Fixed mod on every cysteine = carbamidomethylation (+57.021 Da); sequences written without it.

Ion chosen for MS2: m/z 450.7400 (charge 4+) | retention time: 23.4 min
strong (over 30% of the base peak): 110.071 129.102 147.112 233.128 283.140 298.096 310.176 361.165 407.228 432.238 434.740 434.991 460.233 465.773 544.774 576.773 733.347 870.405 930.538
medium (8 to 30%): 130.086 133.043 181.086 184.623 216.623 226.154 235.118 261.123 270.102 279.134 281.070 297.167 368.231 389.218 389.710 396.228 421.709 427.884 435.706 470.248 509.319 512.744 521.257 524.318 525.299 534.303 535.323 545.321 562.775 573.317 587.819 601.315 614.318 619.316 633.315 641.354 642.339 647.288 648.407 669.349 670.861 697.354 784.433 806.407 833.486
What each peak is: [(147.112, "y1 +K"), (310.176, "y2 +Y"), (407.228, "y3 +P"), (535.323, "y4 +K"), (648.407, "y5 +I"), (833.486, "y7 +GQ"), (930.538, "y8 +P"), (465.773, "y8++"), (534.303, "y9++ +H"), (614.318, "y10++ +C"), (670.861, "y11++ +L"), (361.165, "b3 +RGM[Oxidation]"), (181.086, "b3++"), (460.233, "b4 +V"), (573.317, "b5 +L"), (733.347, "b6 +C"), (870.405, "b7 +H"), (435.706, "b7++"), (512.744, "b9++ +PG"), (576.773, "b10++ +Q"), (633.315, "b11++ +I"), (129.102, "y1-H2O"), (130.086, "y1-NH3"), (389.218, "y3-H2O"), (297.167, "b3-CH4SO"), (509.319, "b5-CH4SO"), (669.349, "b6-CH4SO"), (806.407, "b7-CH4SO"), (432.238, "a4"), (545.321, "a5"), (434.740, "prec-CH4SO++++"), (226.154, "internal KP"), (233.128, "internal PY-CO"), (235.118, "internal HP"), (261.123, "internal PY"), (270.102, "internal CH-CO"), (283.140, "internal PGQ"), (298.096, "internal CH"), (524.318, "internal PGQIK"), (110.071, "imm H"), (133.043, "imm C(cam)"), (434.991, "prec-CH4SO++++ isotope")]
Candidate: RGM[Oxidation]VLCHPGQIKPYK - firm
Elemental formula: C79H130N24O20S2; Calculated monoisotopic mass: 1798.9335 Da; Precursor mass error: -1.4 ppm; Explained intensity: 82%; Bond coverage: 12 of 14; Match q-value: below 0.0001; Organism: Prevotella intermedia; Residues whose order the peaks leave open: R1-M3

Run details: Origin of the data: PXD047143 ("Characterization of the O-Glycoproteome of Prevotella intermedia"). The sample was obtained from Prevotella intermedia ATCC 25611 = DSM 20706. The sample: strain: ATCC 25611. Peptides were generated by digestion with trypsin. The mass spectrometer was Orbitrap Fusion Lumos.